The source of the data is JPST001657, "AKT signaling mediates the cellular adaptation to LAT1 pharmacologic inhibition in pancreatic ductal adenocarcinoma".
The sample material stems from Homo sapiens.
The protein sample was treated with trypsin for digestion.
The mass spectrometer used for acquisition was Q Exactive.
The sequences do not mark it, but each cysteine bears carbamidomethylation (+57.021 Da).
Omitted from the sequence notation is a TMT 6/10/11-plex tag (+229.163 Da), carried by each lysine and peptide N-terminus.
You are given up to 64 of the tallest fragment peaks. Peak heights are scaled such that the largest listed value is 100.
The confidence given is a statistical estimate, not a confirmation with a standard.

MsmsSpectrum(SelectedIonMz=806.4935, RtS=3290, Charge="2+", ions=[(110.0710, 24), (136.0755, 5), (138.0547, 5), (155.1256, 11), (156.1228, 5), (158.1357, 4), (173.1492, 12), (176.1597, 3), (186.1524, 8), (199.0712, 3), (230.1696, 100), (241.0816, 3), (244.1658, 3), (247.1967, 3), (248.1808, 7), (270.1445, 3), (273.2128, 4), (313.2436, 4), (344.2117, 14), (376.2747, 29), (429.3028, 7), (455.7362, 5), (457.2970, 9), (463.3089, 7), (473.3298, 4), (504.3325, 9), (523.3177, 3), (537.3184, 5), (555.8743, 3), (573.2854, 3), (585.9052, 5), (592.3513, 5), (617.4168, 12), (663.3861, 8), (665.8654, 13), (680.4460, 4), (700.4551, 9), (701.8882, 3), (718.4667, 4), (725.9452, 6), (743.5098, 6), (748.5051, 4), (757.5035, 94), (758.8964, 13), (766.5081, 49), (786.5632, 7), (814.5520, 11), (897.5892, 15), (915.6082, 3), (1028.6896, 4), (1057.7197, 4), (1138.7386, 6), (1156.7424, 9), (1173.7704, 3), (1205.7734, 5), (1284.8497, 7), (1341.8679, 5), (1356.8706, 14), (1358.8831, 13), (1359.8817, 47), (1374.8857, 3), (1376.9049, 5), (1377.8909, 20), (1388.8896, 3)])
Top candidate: NLKT[+79.9663]LQK (prob. 0.75); alternatively NIKT[+79.9663]LQK (prob. 0.20)
Precursor neutral mass: 1610.972 Da
Ions assigned for the leading candidate:
- y1, 376.2747
- y2, 504.3325
- y3, 617.4168
- b1, 344.2117
- b2, 457.2970
- b3, 814.5520
- y4-H3PO4, 700.4551
- y5-H3PO4, 1057.7197
- y6-H3PO4++, 585.9052
- b4-H3PO4, 897.5892
- b6-H3PO4, 1138.7386
- a2, 429.3028
- a3, 786.5632
- prec-H3PO4++, 757.5035
- whole tag, 230.1696